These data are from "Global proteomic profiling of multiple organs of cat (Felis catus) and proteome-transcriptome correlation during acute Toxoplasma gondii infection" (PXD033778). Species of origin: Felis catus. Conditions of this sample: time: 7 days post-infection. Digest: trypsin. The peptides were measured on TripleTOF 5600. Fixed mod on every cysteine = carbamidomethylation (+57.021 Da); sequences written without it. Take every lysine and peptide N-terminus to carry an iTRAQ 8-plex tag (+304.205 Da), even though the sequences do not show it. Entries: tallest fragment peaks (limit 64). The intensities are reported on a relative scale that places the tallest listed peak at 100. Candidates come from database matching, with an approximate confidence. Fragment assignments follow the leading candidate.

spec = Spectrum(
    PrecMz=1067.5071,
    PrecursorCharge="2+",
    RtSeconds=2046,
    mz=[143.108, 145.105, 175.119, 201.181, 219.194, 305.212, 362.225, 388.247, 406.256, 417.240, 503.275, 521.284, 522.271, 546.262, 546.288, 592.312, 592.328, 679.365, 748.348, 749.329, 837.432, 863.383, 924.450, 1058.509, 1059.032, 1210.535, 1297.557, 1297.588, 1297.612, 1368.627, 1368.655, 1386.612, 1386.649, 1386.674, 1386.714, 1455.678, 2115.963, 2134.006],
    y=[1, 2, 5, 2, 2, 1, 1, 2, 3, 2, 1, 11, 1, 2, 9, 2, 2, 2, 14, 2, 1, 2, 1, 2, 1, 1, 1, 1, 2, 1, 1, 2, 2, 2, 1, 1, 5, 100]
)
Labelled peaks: {"175.119": "y1", "305.212": "intact tag", "406.256": "b1", "417.240": "y3", "503.275": "b2-H2O", "521.284": "b2", "546.288": "y4", "592.328": "b3", "679.365": "b4", "748.348": "y6", "837.432": "b6", "863.383": "y7", "924.450": "b7", "1058.509": "precursor-H2O(2+)", "1210.535": "y10", "1297.588": "y11", "1368.627": "y12", "1368.655": "b11-H2O", "1386.674": "b11", "1455.678": "y13", "2134.006": "precursor"}
Candidates:
- TDASSASSFLDSDELER (99%)
Modifications: only the fixed ones | Precursor mass error: -0.9 ppm | Backbone bonds with an ion: 12 of 16 | Order not shown by the fragments: S8-L10, S12-D13, L15-E16